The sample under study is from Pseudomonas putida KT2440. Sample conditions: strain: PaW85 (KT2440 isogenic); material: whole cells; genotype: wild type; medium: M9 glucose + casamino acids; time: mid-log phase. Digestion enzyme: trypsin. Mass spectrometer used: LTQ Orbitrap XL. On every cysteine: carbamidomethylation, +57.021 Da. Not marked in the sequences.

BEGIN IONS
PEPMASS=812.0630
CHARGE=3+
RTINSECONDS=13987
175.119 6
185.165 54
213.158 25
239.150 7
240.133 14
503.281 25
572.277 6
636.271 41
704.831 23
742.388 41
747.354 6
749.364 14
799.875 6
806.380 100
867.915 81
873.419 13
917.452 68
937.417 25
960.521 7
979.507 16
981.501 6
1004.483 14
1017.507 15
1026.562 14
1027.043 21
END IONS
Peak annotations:
175.119 y1
636.271 y5
749.364 y6
806.380 y7
937.417 y8
572.277 y5-CH4SO
873.419 y8-CH4SO
239.150 b2-H2O
240.133 b2-NH3
Top hit: QKPITDLLEMAEQMGIENM[Oxidation]AR
Match probability: 90%
Mods: oxidation on M19 | Calculated mass: 2433.1702 Da | Precursor mass error: -1.2 ppm | Matched intensity: 35% | From protein: Transcription termination factor Rho (rho, Q88CG7) | Location: 8-28 | Observed mass: 2433.167 Da | Residues whose order the peaks leave open: Q1-Q13, E17-A20